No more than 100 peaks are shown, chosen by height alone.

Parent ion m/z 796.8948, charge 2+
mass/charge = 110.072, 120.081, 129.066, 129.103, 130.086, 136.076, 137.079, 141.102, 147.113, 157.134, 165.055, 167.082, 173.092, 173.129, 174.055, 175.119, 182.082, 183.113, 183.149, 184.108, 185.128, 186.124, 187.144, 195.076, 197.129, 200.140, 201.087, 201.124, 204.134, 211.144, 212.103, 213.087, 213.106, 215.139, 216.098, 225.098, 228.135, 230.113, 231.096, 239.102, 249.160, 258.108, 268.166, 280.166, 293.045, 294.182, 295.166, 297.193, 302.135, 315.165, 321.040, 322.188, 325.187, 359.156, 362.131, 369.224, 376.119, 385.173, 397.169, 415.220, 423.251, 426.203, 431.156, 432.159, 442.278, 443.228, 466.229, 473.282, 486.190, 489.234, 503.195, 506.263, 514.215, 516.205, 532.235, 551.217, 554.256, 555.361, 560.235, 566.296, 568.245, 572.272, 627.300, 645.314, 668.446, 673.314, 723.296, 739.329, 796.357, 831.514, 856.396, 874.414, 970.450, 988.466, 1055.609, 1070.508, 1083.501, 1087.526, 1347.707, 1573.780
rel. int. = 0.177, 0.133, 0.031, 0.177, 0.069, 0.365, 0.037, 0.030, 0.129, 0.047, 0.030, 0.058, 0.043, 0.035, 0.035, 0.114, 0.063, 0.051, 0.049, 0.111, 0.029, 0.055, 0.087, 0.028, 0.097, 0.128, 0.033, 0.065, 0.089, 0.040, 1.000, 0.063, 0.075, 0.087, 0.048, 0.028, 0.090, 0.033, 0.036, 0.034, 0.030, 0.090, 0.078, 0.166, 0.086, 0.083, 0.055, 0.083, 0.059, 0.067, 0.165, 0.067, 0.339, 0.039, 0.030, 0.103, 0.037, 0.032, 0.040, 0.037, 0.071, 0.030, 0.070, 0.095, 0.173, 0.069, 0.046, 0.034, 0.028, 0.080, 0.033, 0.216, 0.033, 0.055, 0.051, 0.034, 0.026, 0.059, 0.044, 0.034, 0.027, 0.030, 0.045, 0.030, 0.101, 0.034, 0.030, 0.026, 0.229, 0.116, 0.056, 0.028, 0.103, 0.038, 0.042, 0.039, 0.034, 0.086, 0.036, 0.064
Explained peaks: Imm-Y (136.076); Imm-Y M+1 (137.079); y1 (182.082); a2 (187.144); b2-H2O (197.129); b2 (215.139); b3-H2O (268.166); y2 (295.166); TAE internal (302.135); TNV internal (315.165); PNI internal (325.187); TEQ internal (359.156); b4 (415.220); QTNV internal (443.228); y4-NH3 (489.234); y4 (506.263); b6-H2O (627.300); b6 (645.314); b8-H2O (856.396); b8 (874.414); b9-H2O (970.450); b9 (988.466); b10-NH3 (1070.508); b10 (1087.526)
Suggested sequence: ITAETEQTNVPNIY
Reliability: 99%
Modifications: none | Elemental formula: C69H109N17O26 | Monoisotopic mass: 1591.7730 Da | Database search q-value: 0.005 | Precursor neutral mass: 1591.775 Da | Residues whose order the peaks leave open: I1-T2, A3-E4, T5-E6, Q7-T8, P11-N12

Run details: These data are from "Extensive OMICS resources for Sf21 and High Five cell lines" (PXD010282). Species in the dataset: Spodoptera frugiperda and Trichoplusia ni. The sample: strain: Sf21; material: cells; extract: tryptic peptides, high pH reversed-phase prefractionated; method: MaxQuant Andromeda peak list, HCD FTMS. Protein digestion was performed with trypsin. Fragments with a clear isotope pattern were recalculated as singly charged ions.